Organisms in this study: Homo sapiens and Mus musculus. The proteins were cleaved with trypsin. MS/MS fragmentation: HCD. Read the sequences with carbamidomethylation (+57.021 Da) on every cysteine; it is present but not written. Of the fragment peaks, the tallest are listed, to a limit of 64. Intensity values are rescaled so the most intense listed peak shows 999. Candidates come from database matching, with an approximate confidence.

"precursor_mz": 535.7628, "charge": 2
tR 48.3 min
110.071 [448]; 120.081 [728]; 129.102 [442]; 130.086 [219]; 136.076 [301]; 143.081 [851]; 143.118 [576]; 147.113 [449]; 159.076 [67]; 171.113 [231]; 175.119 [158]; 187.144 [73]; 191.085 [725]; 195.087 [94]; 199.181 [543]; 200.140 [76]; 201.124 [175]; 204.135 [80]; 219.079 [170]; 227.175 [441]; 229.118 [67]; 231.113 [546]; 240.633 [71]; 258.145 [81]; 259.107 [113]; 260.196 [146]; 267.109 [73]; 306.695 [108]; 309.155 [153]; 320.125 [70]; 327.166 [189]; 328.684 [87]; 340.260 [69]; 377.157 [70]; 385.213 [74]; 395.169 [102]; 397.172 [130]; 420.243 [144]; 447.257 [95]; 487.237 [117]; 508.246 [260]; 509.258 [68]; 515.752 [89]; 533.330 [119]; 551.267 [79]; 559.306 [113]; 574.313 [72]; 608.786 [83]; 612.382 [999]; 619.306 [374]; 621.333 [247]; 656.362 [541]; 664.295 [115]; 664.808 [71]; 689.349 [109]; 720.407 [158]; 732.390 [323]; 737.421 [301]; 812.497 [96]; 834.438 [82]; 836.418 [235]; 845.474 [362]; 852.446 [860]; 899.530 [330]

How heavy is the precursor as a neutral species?
It comes to 1069.511 Da, via (m/z − 1.00728) × 2.

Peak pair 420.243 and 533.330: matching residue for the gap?
They sit 113.087 apart, and that matches leucine or isoleucine (L/I) (residue mass 113.084).

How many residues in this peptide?
Residue count: 10.

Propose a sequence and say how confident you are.
SMDGFLSSVK 99%

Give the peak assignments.
120.081: imm(F)
129.102: y1-H2O+
130.086: y1-NH3+
147.113: y1+
191.085: a2+
219.079: b2+
320.125: internal-DGF
420.243: y4+
533.330: y5+
737.421: y7+
834.438: y8-H2O+
852.446: y8+
Probable second peptide in the scan: HEQILVLDPPSDLK (3+, m/z 535.29): y2+ 260.196, b2+ 267.109, b3+ 395.169, y5+ 559.306, b5+ 621.333, y6+ 656.362, b6+ 720.407